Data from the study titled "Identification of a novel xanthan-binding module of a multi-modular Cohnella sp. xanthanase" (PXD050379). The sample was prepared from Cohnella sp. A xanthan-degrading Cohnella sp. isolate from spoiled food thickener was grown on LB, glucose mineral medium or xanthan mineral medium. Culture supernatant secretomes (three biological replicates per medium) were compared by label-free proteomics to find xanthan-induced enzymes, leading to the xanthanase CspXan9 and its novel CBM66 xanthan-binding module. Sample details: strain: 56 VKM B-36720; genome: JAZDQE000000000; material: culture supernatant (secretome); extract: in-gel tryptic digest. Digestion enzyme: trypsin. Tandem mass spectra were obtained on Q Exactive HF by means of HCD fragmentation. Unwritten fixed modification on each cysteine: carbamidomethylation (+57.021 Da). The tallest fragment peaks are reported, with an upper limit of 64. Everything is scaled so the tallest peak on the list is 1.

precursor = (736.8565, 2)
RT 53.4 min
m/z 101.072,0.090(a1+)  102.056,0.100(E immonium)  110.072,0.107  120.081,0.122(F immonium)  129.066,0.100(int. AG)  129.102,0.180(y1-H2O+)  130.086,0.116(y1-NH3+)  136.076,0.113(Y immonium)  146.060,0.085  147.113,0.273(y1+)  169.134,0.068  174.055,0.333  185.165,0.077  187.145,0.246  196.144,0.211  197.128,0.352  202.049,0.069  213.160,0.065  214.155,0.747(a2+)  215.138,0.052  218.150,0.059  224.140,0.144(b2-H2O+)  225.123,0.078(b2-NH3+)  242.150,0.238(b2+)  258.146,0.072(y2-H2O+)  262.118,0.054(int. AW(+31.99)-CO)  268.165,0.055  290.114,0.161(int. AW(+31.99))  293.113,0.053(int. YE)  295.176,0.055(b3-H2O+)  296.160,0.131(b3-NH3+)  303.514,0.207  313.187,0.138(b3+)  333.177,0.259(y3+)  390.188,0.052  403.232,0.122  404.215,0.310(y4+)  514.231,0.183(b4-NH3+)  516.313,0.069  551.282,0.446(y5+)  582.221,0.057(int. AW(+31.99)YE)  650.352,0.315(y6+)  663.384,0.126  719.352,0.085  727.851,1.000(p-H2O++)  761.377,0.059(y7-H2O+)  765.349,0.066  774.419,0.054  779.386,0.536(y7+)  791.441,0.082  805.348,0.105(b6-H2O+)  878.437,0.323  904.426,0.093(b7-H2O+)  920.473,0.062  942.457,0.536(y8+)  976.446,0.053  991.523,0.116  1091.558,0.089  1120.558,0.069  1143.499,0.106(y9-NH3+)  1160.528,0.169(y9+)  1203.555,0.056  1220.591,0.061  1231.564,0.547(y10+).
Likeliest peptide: QIAW(+31.99)YEVFAGEK (confidence 0.90)
Protein match: Isocitrate dehydrogenase [NADP] (DFP98_10618, A0A3D9KCM5)
Protein positions: 63-74
Order not fixed by the main ion series: Q1-I2, G10-E11